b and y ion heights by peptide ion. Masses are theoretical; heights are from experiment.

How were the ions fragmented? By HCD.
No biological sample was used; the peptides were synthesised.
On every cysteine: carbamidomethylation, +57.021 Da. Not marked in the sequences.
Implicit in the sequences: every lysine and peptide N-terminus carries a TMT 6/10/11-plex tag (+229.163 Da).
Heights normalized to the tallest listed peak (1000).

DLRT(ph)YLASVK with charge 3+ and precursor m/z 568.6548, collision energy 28
m/z: 398.202, height: 1000, label: b(4)(2+) | m/z: 633.413, height: 980, label: y(4) | m/z: 571.794, height: 970, label: b(7)(2+) | m/z: 562.376, height: 730, label: y(3) | m/z: 680.384, height: 380, label: y(9)(2+) | m/z: 376.276, height: 340, label: y(1) | m/z: 909.561, height: 340, label: y(6) | m/z: 345.197, height: 300, label: b(1) |
m/z: 746.497, height: 210, label: y(5) | m/z: 475.344, height: 170, label: y(2) | m/z: 307.695, height: 130, label: b(3)(2+) | m/z: 479.733, height: 130, label: b(5)(2+) | m/z: 615.310, height: 60, label: b(8)(2+) | m/z: 664.844, height: 30, label: b(9)(2+)

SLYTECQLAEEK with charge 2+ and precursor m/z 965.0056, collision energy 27
m/z: 376.276, height: 1000, label: y(1) | m/z: 430.286, height: 810, label: b(2) | m/z: 505.318, height: 720, label: y(2) | m/z: 593.350, height: 720, label: b(3) | m/z: 317.202, height: 600, label: b(1) | m/z: 705.398, height: 570, label: y(4) | m/z: 634.361, height: 440, label: y(3) | m/z: 823.440, height: 420, label: b(5) |
m/z: 694.397, height: 280, label: b(4) | m/z: 1106.571, height: 260, label: y(7) | m/z: 818.482, height: 250, label: y(5) | m/z: 1111.529, height: 180, label: b(7) | m/z: 1336.662, height: 180, label: y(9) | m/z: 1224.613, height: 170, label: b(8) | m/z: 983.471, height: 160, label: b(6) | m/z: 946.541, height: 150, label: y(6) |
m/z: 1235.614, height: 140, label: y(8) | m/z: 1295.650, height: 120, label: b(9) | m/z: 1424.693, height: 90, label: b(10) | m/z: 1553.735, height: 80, label: b(11) | m/z: 1612.809, height: 30, label: y(11)

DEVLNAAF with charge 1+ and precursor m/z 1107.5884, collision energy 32
m/z: 800.435, height: 1000, label: b(5) | m/z: 573.308, height: 940, label: b(3) | m/z: 474.240, height: 800, label: b(2) | m/z: 871.472, height: 760, label: b(6) | m/z: 686.392, height: 700, label: b(4) | m/z: 942.509, height: 420, label: b(7) | m/z: 345.197, height: 210, label: b(1)

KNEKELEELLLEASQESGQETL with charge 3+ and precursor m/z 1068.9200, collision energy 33
m/z: 957.579, height: 1000, label: b(10)(2+) | m/z: 901.037, height: 830, label: b(9)(2+) | m/z: 1078.643, height: 720, label: b(12)(2+) | m/z: 1014.121, height: 580, label: b(11)(2+) | m/z: 844.495, height: 560, label: b(8)(2+) | m/z: 1114.161, height: 380, label: b(13)(2+) | m/z: 779.974, height: 220, label: b(7)(2+) | m/z: 233.150, height: 160, label: y(2) |
m/z: 1286.228, height: 160, label: b(16)(2+) | m/z: 1157.677, height: 150, label: b(14)(2+) | m/z: 132.102, height: 120, label: y(1) | m/z: 658.911, height: 120, label: b(5)(2+) | m/z: 830.514, height: 120, label: b(3) | m/z: 1221.707, height: 110, label: b(15)(2+) | m/z: 715.453, height: 90, label: b(6)(2+) | m/z: 362.192, height: 40, label: y(3) |
m/z: 587.428, height: 40, label: b(1) | m/z: 634.304, height: 40, label: y(6) | m/z: 1329.744, height: 40, label: b(17)(2+) | m/z: 1358.255, height: 40, label: b(18)(2+) | m/z: 594.389, height: 30, label: b(4)(2+) | m/z: 701.471, height: 30, label: b(2) | m/z: 415.760, height: 20, label: b(3)(2+) | m/z: 490.251, height: 20, label: y(4) |
m/z: 1422.284, height: 20, label: b(19)(2+) | m/z: 1486.805, height: 20, label: b(20)(2+) | m/z: 547.272, height: 10, label: y(5) | m/z: 763.347, height: 10, label: y(7) | m/z: 1316.814, height: 10, label: b(5) | m/z: 1687.983, height: 10, label: b(8)

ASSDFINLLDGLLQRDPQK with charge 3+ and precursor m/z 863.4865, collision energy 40
m/z: 601.387, height: 1000, label: y(3) | m/z: 590.298, height: 750, label: b(4) | m/z: 642.385, height: 550, label: y(9)(2+) | m/z: 737.367, height: 540, label: b(5) | m/z: 964.494, height: 370, label: b(7) | m/z: 376.276, height: 280, label: y(1) | m/z: 850.451, height: 250, label: b(6) | m/z: 301.207, height: 210, label: b(1) |
m/z: 1305.689, height: 170, label: b(10) | m/z: 994.536, height: 150, label: b(16)(2+) | m/z: 1283.763, height: 150, label: y(9) | m/z: 1077.578, height: 130, label: b(8) | m/z: 388.239, height: 100, label: b(2) | m/z: 1398.790, height: 100, label: y(10) | m/z: 716.414, height: 90, label: y(4) | m/z: 1000.574, height: 80, label: y(6) |
m/z: 504.334, height: 70, label: y(2) | m/z: 475.271, height: 60, label: b(3) | m/z: 1511.874, height: 50, label: y(11) | m/z: 1000.081, height: 40, label: y(15)(2+) | m/z: 1113.658, height: 40, label: y(7) | m/z: 1190.662, height: 40, label: b(9) | m/z: 1362.710, height: 40, label: b(11) | m/z: 1739.001, height: 40, label: y(13) |
m/z: 870.004, height: 30, label: y(13)(2+) | m/z: 500.790, height: 20, label: y(6)(2+) | m/z: 557.333, height: 20, label: y(7)(2+) | m/z: 613.875, height: 20, label: y(8)(2+) | m/z: 699.899, height: 20, label: y(10)(2+) | m/z: 812.983, height: 20, label: y(12)(2+) | m/z: 872.515, height: 20, label: y(5) | m/z: 937.023, height: 20, label: b(15)(2+) |
m/z: 1475.794, height: 20, label: b(12) | m/z: 1624.958, height: 20, label: y(12) | m/z: 436.761, height: 10, label: y(5)(2+) | m/z: 756.441, height: 10, label: y(11)(2+) | m/z: 1101.110, height: 10, label: y(17)(2+) | m/z: 1144.626, height: 10, label: y(18)(2+) | m/z: 1988.065, height: 10, label: b(16)

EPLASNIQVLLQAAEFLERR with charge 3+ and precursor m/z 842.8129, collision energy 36
m/z: 843.489, height: 1000, label: y(14)(2+) | m/z: 1084.613, height: 980, label: y(19)(2+) | m/z: 359.213, height: 560, label: b(1) | m/z: 841.462, height: 490, label: b(6) | m/z: 331.220, height: 420, label: y(2) | m/z: 175.119, height: 220, label: y(1) | m/z: 954.546, height: 220, label: b(7) | m/z: 1082.604, height: 190, label: b(8) |
m/z: 640.387, height: 180, label: b(4) | m/z: 360.711, height: 150, label: y(5)(2+) | m/z: 569.350, height: 120, label: b(3) | m/z: 1176.660, height: 120, label: b(19)(2+) | m/z: 1181.673, height: 120, label: b(9) | m/z: 727.419, height: 100, label: b(5) | m/z: 979.545, height: 100, label: y(17)(2+) | m/z: 991.532, height: 80, label: y(8) |
m/z: 1119.591, height: 80, label: y(9) | m/z: 1232.675, height: 80, label: y(10) | m/z: 944.026, height: 70, label: y(16)(2+) | m/z: 1294.757, height: 70, label: b(10) | m/z: 920.495, height: 60, label: y(7) | m/z: 1345.759, height: 60, label: y(11) | m/z: 616.841, height: 50, label: y(10)(2+) | m/z: 673.383, height: 50, label: y(11)(2+) |
m/z: 720.415, height: 50, label: y(5) | m/z: 1036.087, height: 50, label: y(18)(2+) | m/z: 496.270, height: 40, label: y(8)(2+) | m/z: 560.299, height: 40, label: y(9)(2+) | m/z: 722.917, height: 40, label: y(12)(2+) | m/z: 786.946, height: 40, label: y(13)(2+) | m/z: 166.114, height: 30, label: y(2)(2+) | m/z: 456.266, height: 30, label: b(2) |
m/z: 849.458, height: 30, label: y(6) | m/z: 900.510, height: 30, label: y(15)(2+) | m/z: 1407.841, height: 30, label: b(11) | m/z: 1444.827, height: 30, label: y(12) | m/z: 425.233, height: 20, label: y(6)(2+) | m/z: 460.751, height: 20, label: y(7)(2+) | m/z: 1572.886, height: 20, label: y(13) | m/z: 460.263, height: 10, label: y(3) |
m/z: 573.347, height: 10, label: y(4) | m/z: 1535.899, height: 10, label: b(12)

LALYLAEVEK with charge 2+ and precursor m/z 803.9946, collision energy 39
m/z: 414.291, height: 1000, label: b(2) | m/z: 527.375, height: 900, label: b(3) | m/z: 343.254, height: 710, label: b(1) | m/z: 690.439, height: 690, label: b(4) | m/z: 376.276, height: 540, label: y(1) | m/z: 803.523, height: 490, label: b(5) | m/z: 505.318, height: 360, label: y(2) | m/z: 917.551, height: 320, label: y(6) |
m/z: 604.387, height: 310, label: y(3) | m/z: 1003.603, height: 300, label: b(7) | m/z: 1080.614, height: 300, label: y(7) | m/z: 733.429, height: 280, label: y(4) | m/z: 874.560, height: 270, label: b(6) | m/z: 1264.735, height: 160, label: y(9) | m/z: 1193.698, height: 140, label: y(8) | m/z: 1102.671, height: 100, label: b(8) |
m/z: 1231.714, height: 80, label: b(9)